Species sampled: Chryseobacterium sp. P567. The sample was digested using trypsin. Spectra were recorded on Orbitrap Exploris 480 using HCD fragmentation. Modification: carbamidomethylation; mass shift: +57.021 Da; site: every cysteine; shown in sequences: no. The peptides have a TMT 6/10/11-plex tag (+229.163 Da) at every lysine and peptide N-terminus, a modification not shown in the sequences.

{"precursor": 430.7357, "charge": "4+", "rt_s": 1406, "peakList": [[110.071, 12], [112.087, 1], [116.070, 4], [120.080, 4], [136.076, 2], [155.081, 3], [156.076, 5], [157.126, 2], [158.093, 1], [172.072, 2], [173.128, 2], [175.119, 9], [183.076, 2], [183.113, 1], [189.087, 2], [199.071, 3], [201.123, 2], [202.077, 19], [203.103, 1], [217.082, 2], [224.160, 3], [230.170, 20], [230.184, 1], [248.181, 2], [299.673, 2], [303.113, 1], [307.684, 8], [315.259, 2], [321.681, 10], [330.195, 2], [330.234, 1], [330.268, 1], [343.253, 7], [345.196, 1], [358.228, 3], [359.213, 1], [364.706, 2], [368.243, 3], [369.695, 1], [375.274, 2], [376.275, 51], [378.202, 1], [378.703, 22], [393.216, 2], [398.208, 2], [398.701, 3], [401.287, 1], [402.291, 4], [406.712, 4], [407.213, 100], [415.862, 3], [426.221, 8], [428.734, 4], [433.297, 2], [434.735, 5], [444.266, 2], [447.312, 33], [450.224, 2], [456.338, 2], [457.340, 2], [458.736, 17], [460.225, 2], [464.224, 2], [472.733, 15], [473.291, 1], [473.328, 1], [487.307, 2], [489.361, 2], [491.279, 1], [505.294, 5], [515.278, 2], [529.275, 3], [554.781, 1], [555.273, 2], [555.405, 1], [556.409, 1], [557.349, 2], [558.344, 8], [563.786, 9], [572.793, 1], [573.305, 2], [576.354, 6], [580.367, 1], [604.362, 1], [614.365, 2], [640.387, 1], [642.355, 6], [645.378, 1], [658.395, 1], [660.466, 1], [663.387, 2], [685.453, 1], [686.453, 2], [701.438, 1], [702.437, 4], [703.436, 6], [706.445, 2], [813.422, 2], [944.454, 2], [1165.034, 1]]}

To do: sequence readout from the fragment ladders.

The uncharged mass of the precursor at m/z 430.7357 (4+) is 1718.914 Da.

y series, read from the C-terminus, starting from water plus a proton (19.018):
y1 376.275: +357.257 = K(+229.16)
y2 447.312: +71.037 = A
y3 576.354: +129.042 = E
y4 663.387: +87.033 = S
MH+ minus the last y ion: 1056.53 = an unread stretch

b-ion series, N-terminus onward, starting at 1.007 (a proton):
b1 358.228: +357.221 = Q with the terminal +229.16
b2 505.294: +147.066 = F
b3 642.355: +137.061 = H
b5 813.422: +171.067 = a gap consistent with G + N
b6 944.454: +131.032 = M

From b 944.454, y 663.387 and the neutral mass: 113.09 = L/I

The steps fix QFH<171.067>MLSEAK, where a mass stands for residues that they leave open. L stands for leucine or isoleucine, which have the same mass.

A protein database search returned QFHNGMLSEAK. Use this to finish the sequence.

171.067: NG, 171.064 by calculation
The peptide's calculated mass is 1718.918 Da.

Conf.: very strong, 99%
Matched peaks: 110.071 is Imm-H, 120.080 is Imm-F, 172.072 is int NG, 173.128 is int LS-CO, 183.113 is int LS-H2O, 189.087 is int SE-CO, 199.071 is int SE-H2O, 201.123 is int LS, 217.082 is int SE, 224.160 is y2^2, 230.170 is intact tag, 303.113 is int NGM, 321.681 is b3^2, 330.234 is a1, 358.228 is b1, 369.695 is b4-H2O^2, 376.275 is y1, 378.703 is b4^2, 398.208 is b5-H2O^2, 398.701 is b5-NH3^2, 407.213 is b5^2, 447.312 is y2, 464.224 is b6-NH3^2, 472.733 is b6^2, 505.294 is b2, 529.275 is b7^2, 558.344 is y3-H2O, 563.786 is b8-H2O^2, 572.793 is b8^2, 576.354 is y3, 614.365 is a3, 642.355 is b3, 645.378 is y4-H2O, 663.387 is y4, 813.422 is b5, 944.454 is b6